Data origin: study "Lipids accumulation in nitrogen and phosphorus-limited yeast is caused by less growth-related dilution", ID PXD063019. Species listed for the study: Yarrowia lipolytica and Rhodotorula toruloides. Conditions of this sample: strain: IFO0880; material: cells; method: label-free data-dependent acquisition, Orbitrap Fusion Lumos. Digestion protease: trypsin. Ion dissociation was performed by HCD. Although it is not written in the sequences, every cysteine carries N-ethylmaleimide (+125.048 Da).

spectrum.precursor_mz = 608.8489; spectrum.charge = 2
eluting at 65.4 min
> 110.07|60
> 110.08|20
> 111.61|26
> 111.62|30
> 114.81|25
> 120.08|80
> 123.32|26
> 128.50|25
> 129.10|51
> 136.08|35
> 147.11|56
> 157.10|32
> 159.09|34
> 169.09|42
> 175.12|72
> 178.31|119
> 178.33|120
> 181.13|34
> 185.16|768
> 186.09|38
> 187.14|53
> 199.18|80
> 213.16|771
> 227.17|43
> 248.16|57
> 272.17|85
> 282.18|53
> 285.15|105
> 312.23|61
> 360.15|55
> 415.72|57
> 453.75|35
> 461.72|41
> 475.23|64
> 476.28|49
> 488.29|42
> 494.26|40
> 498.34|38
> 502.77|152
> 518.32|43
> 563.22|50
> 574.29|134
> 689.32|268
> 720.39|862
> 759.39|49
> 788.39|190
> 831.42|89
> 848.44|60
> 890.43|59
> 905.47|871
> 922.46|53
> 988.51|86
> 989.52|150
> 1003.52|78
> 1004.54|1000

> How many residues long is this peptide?
Length: 11 residues.

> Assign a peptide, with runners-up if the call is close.
VLVGQPFDLTK 99%

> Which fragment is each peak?
y9+ at 1004.54, y8+ at 905.47, y6+ at 720.39, b2+ at 213.16, a2+ at 185.16, y9++ at 502.77, int VGQ at 285.15, y7-NH3+ at 831.42, imm(F) at 120.08, b3+ at 312.23, y7+ at 848.44, y2+ at 248.16, y7-H2O++ at 415.72, y1+ at 147.11, int PFD at 360.15, y1-H2O+ at 129.10, y4+ at 476.28, y9-NH3++ at 494.26, int GQ at 186.09, int VG at 157.10

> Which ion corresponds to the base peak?
The ion y9+ gives the peak at m/z 1004.54; it corresponds to the last 9 residues (VGQPFDLTK), charge 1+.

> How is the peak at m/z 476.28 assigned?
mz=476.28; ion=y4+; description=the last 4 residues (DLTK), charge 1+

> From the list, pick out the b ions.
b2 and b3.

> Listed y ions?
y1, y2, y4, y6, y7, y8 and y9.